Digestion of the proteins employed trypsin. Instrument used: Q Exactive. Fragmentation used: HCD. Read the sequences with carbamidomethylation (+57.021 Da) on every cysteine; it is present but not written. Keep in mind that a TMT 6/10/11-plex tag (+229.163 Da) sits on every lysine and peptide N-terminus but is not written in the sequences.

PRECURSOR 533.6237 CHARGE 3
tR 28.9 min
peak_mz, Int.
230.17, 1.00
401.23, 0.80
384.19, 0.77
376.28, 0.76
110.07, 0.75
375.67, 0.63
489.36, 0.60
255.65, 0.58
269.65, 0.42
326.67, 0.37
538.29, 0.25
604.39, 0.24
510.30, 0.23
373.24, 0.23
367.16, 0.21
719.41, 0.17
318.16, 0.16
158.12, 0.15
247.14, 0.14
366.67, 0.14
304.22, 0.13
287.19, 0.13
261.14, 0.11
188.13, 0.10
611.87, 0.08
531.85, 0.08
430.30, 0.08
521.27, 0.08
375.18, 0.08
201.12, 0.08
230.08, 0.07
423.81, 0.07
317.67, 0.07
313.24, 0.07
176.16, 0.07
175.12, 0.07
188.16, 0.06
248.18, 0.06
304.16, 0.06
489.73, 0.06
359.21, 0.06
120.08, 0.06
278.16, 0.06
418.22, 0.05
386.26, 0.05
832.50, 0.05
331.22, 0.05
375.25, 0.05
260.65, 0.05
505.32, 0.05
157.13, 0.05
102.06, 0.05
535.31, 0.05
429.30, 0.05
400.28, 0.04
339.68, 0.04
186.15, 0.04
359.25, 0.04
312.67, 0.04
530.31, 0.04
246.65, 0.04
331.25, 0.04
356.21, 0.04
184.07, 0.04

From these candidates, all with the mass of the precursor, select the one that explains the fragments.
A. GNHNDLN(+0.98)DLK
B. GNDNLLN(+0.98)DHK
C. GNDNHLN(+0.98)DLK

A, sequence GNHNDLN(+0.98)DLK. Matches (b and y ions) = 11 for A, 3 for B and 8 for C.

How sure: 99%
Peak assignments:
y1 376.28
y2 489.36
y3 604.39
y4 719.41
y5 832.50
b1 287.19
b2 401.23
b3 538.29
b3 2+ 269.65
b4 2+ 326.67
b5 2+ 384.19
y1-NH3 359.25
b3-NH3 521.27
b3-H2O 2+ 260.65
b3-NH3 2+ 261.14
b4-H2O 2+ 317.67
b4-NH3 2+ 318.16
b5-H2O 2+ 375.18
b5-NH3 2+ 375.67
b7-NH3 2+ 489.73
a2 373.24
a3 510.30
ND internal 230.08
imm(H) 110.07
intact tag 230.17